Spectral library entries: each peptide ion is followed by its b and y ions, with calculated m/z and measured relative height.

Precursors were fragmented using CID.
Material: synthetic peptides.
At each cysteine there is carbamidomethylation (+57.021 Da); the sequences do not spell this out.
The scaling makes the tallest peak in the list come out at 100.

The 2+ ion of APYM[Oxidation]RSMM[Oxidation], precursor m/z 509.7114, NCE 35
Masse 166.053 Int. 5 [y1]; Masse 169.097 Int. 5 [b2]; Masse 297.094 Int. 3 [y2]
Masse 332.160 Int. 3 [b3]; Masse 344.135 Int. 1 [y5(2+)]; Masse 361.668 Int. 2 [b6(2+)]
Masse 384.126 Int. 3 [y3]; Masse 425.666 Int. 21 [y6(2+)]; Masse 427.188 Int. 6 [b7(2+)]
Masse 474.193 Int. 100 [y7(2+)]; Masse 479.196 Int. 5 [b4]; Masse 540.227 Int. 5 [y4]
Masse 635.297 Int. 3 [b5]; Masse 687.262 Int. 9 [y5]; Masse 722.329 Int. 3 [b6]
Masse 850.326 Int. 19 [y6]; Masse 853.370 Int. 8 [b7]; Masse 947.378 Int. 1 [y7]

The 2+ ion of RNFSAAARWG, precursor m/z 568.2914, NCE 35
Masse 262.119 Int. 10 [y2]; Masse 271.151 Int. 3 [b2]; Masse 316.169 Int. 1 [y6(2+)]
Masse 324.167 Int. 1 [b6(2+)]; Masse 359.685 Int. 2 [y7(2+)]; Masse 418.220 Int. 5 [y3]
Masse 433.219 Int. 1 [y8(2+)]; Masse 437.736 Int. 100 [b8(2+)]; Masse 489.257 Int. 4 [y4]
Masse 490.241 Int. 1 [y9(2+)]; Masse 505.252 Int. 4 [b4]; Masse 530.775 Int. 10 [b9(2+)]
Masse 576.289 Int. 8 [b5]; Masse 631.331 Int. 9 [y6]; Masse 647.326 Int. 22 [b6]
Masse 718.363 Int. 41 [y7]; Masse 865.432 Int. 20 [y8]; Masse 874.464 Int. 1 [b8]
Masse 979.474 Int. 28 [y9]; Masse 1060.544 Int. 1 [b9]

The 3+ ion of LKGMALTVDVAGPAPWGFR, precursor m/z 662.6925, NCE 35
Masse 190.108 Int. 1 [y3(2+)]; Masse 242.186 Int. 1 [b2]; Masse 251.146 Int. 1 [b5(2+)]
Masse 283.148 Int. 1 [y4(2+)]; Masse 299.208 Int. 1 [b3]; Masse 322.187 Int. 1 [y2]
Masse 331.674 Int. 38 [y5(2+)]; Masse 358.212 Int. 1 [b7(2+)]; Masse 367.193 Int. 4 [y6(2+)]
Masse 379.209 Int. 9 [y3]; Masse 407.746 Int. 1 [b8(2+)]; Masse 415.719 Int. 63 [y7(2+)]
Masse 430.248 Int. 1 [b4]; Masse 444.230 Int. 43 [y8(2+)]; Masse 465.260 Int. 6 [b9(2+)]
Masse 479.748 Int. 14 [y9(2+)]; Masse 501.285 Int. 24 [b5]; Masse 514.794 Int. 9 [b10(2+)]
Masse 529.283 Int. 10 [y10(2+)]; Masse 550.313 Int. 12 [b11(2+)]; Masse 565.288 Int. 17 [y4]
Masse 578.823 Int. 20 [b12(2+)]; Masse 586.796 Int. 4 [y11(2+)]; Masse 614.369 Int. 12 [b6]
Masse 627.350 Int. 4 [b13(2+)]; Masse 636.330 Int. 4 [y12(2+)]; Masse 662.341 Int. 1 [y5]
Masse 686.854 Int. 5 [y13(2+)]; Masse 711.395 Int. 1 [b15(2+)]; Masse 715.417 Int. 4 [b7]
Masse 733.378 Int. 8 [y6]; Masse 743.396 Int. 3 [y14(2+)]; Masse 778.915 Int. 1 [y15(2+)]
Masse 804.434 Int. 2 [b16(2+)]; Masse 814.486 Int. 5 [b8]; Masse 830.431 Int. 100 [y7]
Masse 844.435 Int. 1 [y16(2+)]; Masse 872.946 Int. 3 [y17(2+)]; Masse 887.452 Int. 83 [y8]
Masse 906.479 Int. 3 [b18(2+)]; Masse 929.512 Int. 9 [b9]; Masse 936.993 Int. 1 [y18(2+)]
Masse 958.489 Int. 28 [y9]; Masse 1028.581 Int. 14 [b10]; Masse 1057.558 Int. 4 [y10]
Masse 1099.618 Int. 26 [b11]; Masse 1156.639 Int. 34 [b12]; Masse 1172.585 Int. 2 [y11]
Masse 1253.692 Int. 1 [b13]; Masse 1271.653 Int. 1 [y12]; Masse 1324.729 Int. 4 [b14]
Masse 1372.701 Int. 1 [y13]

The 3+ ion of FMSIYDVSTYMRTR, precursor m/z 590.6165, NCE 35
Masse 175.119 Int. 1 [y1]; Masse 276.167 Int. 1 [y2]; Masse 279.116 Int. 7 [b2]
Masse 282.158 Int. 1 [y4(2+)]; Masse 363.689 Int. 1 [y5(2+)]; Masse 366.148 Int. 1 [b3]
Masse 414.213 Int. 1 [y6(2+)]; Masse 432.268 Int. 1 [y3]; Masse 457.729 Int. 2 [y7(2+)]
Masse 479.232 Int. 1 [b4]; Masse 507.263 Int. 3 [y8(2+)]; Masse 563.308 Int. 3 [y4]
Masse 564.777 Int. 5 [y9(2+)]; Masse 642.296 Int. 1 [b5]; Masse 646.309 Int. 20 [y10(2+)]
Masse 702.851 Int. 4 [y11(2+)]; Masse 726.372 Int. 1 [y5]; Masse 746.367 Int. 100 [y12(2+)]
Masse 757.323 Int. 2 [b6]; Masse 798.365 Int. 1 [b13(2+)]; Masse 811.887 Int. 5 [y13(2+)]
Masse 827.419 Int. 1 [y6]; Masse 856.391 Int. 1 [b7]; Masse 914.451 Int. 1 [y7]
Masse 943.423 Int. 1 [b8]; Masse 1013.520 Int. 1 [y8]; Masse 1044.471 Int. 1 [b9]

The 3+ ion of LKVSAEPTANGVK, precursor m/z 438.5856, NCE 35
Masse 147.113 Int. 1 [y1]; Masse 171.131 Int. 1 [b3(2+)]; Masse 209.126 Int. 1 [y4(2+)]
Masse 242.186 Int. 10 [b2]; Masse 244.645 Int. 1 [y5(2+)]; Masse 246.181 Int. 1 [y2]
Masse 250.166 Int. 1 [b5(2+)]; Masse 303.203 Int. 1 [y3]; Masse 314.687 Int. 33 [b6(2+)]
Masse 341.255 Int. 2 [b3]; Masse 343.695 Int. 100 [y7(2+)]; Masse 363.213 Int. 4 [b7(2+)]
Masse 408.217 Int. 2 [y8(2+)]; Masse 413.737 Int. 4 [b8(2+)]; Masse 417.246 Int. 7 [y4]
Masse 428.287 Int. 5 [b4]; Masse 443.735 Int. 1 [y9(2+)]; Masse 449.256 Int. 1 [b9(2+)]
Masse 487.251 Int. 2 [y10(2+)]; Masse 488.283 Int. 4 [y5]; Masse 499.324 Int. 3 [b5]
Masse 506.277 Int. 1 [b10(2+)]; Masse 534.788 Int. 12 [b11(2+)]; Masse 536.785 Int. 11 [y11(2+)]
Masse 584.322 Int. 4 [b12(2+)]; Masse 589.330 Int. 5 [y6]; Masse 628.366 Int. 36 [b6]
Masse 686.383 Int. 21 [y7]; Masse 826.467 Int. 1 [b8]; Masse 886.463 Int. 1 [y9]

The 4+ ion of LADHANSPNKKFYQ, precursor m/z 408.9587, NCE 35
Masse 147.076 Int. 1 [y1]; Masse 185.128 Int. 1 [b2]; Masse 219.111 Int. 1 [b4(2+)]
Masse 254.629 Int. 1 [b5(2+)]; Masse 293.155 Int. 1 [y4(2+)]; Masse 300.155 Int. 1 [b3]
Masse 308.836 Int. 1 [y7(3+)]; Masse 310.140 Int. 1 [y2]; Masse 311.651 Int. 1 [b6(2+)]
Masse 337.847 Int. 1 [y8(3+)]; Masse 350.177 Int. 1 [b10(3+)]; Masse 355.167 Int. 1 [b7(2+)]
Masse 357.203 Int. 1 [y5(2+)]; Masse 375.861 Int. 1 [y9(3+)]; Masse 403.693 Int. 1 [b8(2+)]
Masse 414.224 Int. 1 [y6(2+)]; Masse 437.214 Int. 1 [b4]; Masse 441.898 Int. 1 [b12(3+)]
Masse 445.226 Int. 6 [y11(3+)]; Masse 457.208 Int. 1 [y3]; Masse 460.715 Int. 1 [b9(2+)]
Masse 462.751 Int. 1 [y7(2+)]; Masse 483.569 Int. 31 [y12(3+)]; Masse 506.267 Int. 2 [y8(2+)]
Masse 507.248 Int. 100 [y13(3+)]; Masse 563.288 Int. 2 [y9(2+)]; Masse 585.303 Int. 1 [y4]
Masse 588.810 Int. 1 [b11(2+)]; Masse 598.807 Int. 4 [y10(2+)]; Masse 622.294 Int. 1 [b6]
Masse 662.344 Int. 1 [b12(2+)]; Masse 667.336 Int. 1 [y11(2+)]; Masse 709.326 Int. 1 [b7]
Masse 713.398 Int. 1 [y5]; Masse 724.849 Int. 1 [y12(2+)]; Masse 827.441 Int. 1 [y6]
Masse 920.422 Int. 1 [b9]; Masse 1011.526 Int. 1 [y8]; Masse 1048.517 Int. 1 [b10]

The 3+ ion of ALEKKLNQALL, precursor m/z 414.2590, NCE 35
Masse 132.102 Int. 4 [y1]; Masse 185.128 Int. 1 [b2]; Masse 245.186 Int. 1 [y2]
Masse 314.171 Int. 1 [b3]; Masse 316.223 Int. 1 [y3]; Masse 342.226 Int. 1 [b6(2+)]
Masse 399.248 Int. 1 [b7(2+)]; Masse 400.255 Int. 1 [y7(2+)]; Masse 442.266 Int. 1 [b4]
Masse 444.282 Int. 1 [y4]; Masse 463.277 Int. 1 [b8(2+)]; Masse 464.303 Int. 1 [y8(2+)]
Masse 498.795 Int. 5 [b9(2+)]; Masse 528.824 Int. 2 [y9(2+)]; Masse 555.338 Int. 100 [b10(2+)]
Masse 558.325 Int. 1 [y5]; Masse 570.361 Int. 1 [b5]; Masse 585.366 Int. 1 [y10(2+)]
Masse 683.445 Int. 1 [b6]; Masse 797.488 Int. 1 [b7]; Masse 925.547 Int. 1 [b8]
Masse 927.599 Int. 1 [y8]

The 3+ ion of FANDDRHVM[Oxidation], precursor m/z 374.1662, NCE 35
Masse 166.053 Int. 5 [y1]; Masse 219.113 Int. 11 [b2]; Masse 265.122 Int. 4 [y2]
Masse 279.644 Int. 5 [y4(2+)]; Masse 333.156 Int. 2 [b3]; Masse 337.158 Int. 77 [y5(2+)]
Masse 360.159 Int. 1 [b6(2+)]; Masse 394.671 Int. 2 [y6(2+)]; Masse 402.181 Int. 1 [y3]
Masse 428.688 Int. 8 [b7(2+)]; Masse 448.183 Int. 18 [b4]; Masse 451.693 Int. 96 [y7(2+)]
Masse 478.223 Int. 14 [b8(2+)]; Masse 487.211 Int. 100 [y8(2+)]; Masse 558.282 Int. 1 [y4]
Masse 563.210 Int. 1 [b5]; Masse 673.309 Int. 1 [y5]; Masse 719.311 Int. 1 [b6]
Masse 788.336 Int. 1 [y6]; Masse 856.370 Int. 1 [b7]; Masse 902.378 Int. 1 [y7]

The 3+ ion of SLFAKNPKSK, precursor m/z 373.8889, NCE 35
Masse 147.113 Int. 1 [y1]; Masse 201.123 Int. 8 [b2]; Masse 230.150 Int. 1 [y4(2+)]
Masse 234.145 Int. 1 [y2]; Masse 274.166 Int. 1 [b5(2+)]; Masse 287.171 Int. 1 [y5(2+)]
Masse 331.187 Int. 1 [b6(2+)]; Masse 348.192 Int. 1 [b3]; Masse 351.219 Int. 3 [y6(2+)]
Masse 362.240 Int. 3 [y3]; Masse 379.713 Int. 1 [b7(2+)]; Masse 386.737 Int. 8 [y7(2+)]
Masse 419.229 Int. 1 [b4]; Masse 443.761 Int. 1 [b8(2+)]; Masse 459.293 Int. 2 [y4]
Masse 460.272 Int. 100 [y8(2+)]; Masse 487.277 Int. 1 [b9(2+)]; Masse 516.814 Int. 1 [y9(2+)]
Masse 547.324 Int. 1 [b5]; Masse 573.336 Int. 2 [y5]; Masse 661.367 Int. 1 [b6]
Masse 701.430 Int. 1 [y6]; Masse 758.420 Int. 1 [b7]; Masse 772.468 Int. 1 [y7]

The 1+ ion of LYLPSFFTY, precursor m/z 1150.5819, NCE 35
Masse 390.239 Int. 1 [b3]; Masse 430.197 Int. 1 [y3]; Masse 487.292 Int. 1 [b4]
Masse 574.324 Int. 4 [b5]; Masse 577.266 Int. 2 [y4]; Masse 664.298 Int. 1 [y5]
Masse 721.392 Int. 17 [b6]; Masse 761.350 Int. 100 [y6]; Masse 868.460 Int. 27 [b7]
Masse 874.435 Int. 32 [y7]; Masse 969.508 Int. 57 [b8]; Masse 1037.498 Int. 2 [y8]

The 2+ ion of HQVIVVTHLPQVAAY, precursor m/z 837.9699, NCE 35
Masse 253.118 Int. 1 [y2]; Masse 266.125 Int. 3 [b2]; Masse 324.155 Int. 1 [y3]
Masse 365.193 Int. 4 [b3]; Masse 389.235 Int. 1 [b7(2+)]; Masse 423.224 Int. 1 [y4]
Masse 457.764 Int. 1 [b8(2+)]; Masse 478.277 Int. 4 [b4]; Masse 500.267 Int. 2 [y9(2+)]
Masse 514.306 Int. 3 [b9(2+)]; Masse 549.801 Int. 2 [y10(2+)]; Masse 551.282 Int. 1 [y5]
Masse 562.832 Int. 1 [b10(2+)]; Masse 577.346 Int. 6 [b5]; Masse 599.335 Int. 2 [y11(2+)]
Masse 626.862 Int. 23 [b11(2+)]; Masse 648.335 Int. 22 [y6]; Masse 676.396 Int. 71 [b12(2+)]
Masse 676.414 Int. 71 [b6]; Masse 705.411 Int. 1 [y13(2+)]; Masse 711.914 Int. 70 [b13(2+)]
Masse 747.433 Int. 100 [b14(2+)]; Masse 761.419 Int. 6 [y7]; Masse 769.440 Int. 1 [y14(2+)]
Masse 777.462 Int. 5 [b7]; Masse 898.478 Int. 5 [y8]; Masse 914.521 Int. 7 [b8]
Masse 999.526 Int. 11 [y9]; Masse 1027.605 Int. 41 [b9]; Masse 1098.594 Int. 9 [y10]
Masse 1124.657 Int. 2 [b10]; Masse 1197.663 Int. 8 [y11]; Masse 1252.716 Int. 3 [b11]
Masse 1310.747 Int. 9 [y12]; Masse 1351.784 Int. 2 [b12]; Masse 1409.815 Int. 12 [y13]
Masse 1422.822 Int. 1 [b13]; Masse 1493.859 Int. 1 [b14]; Masse 1537.874 Int. 1 [y14]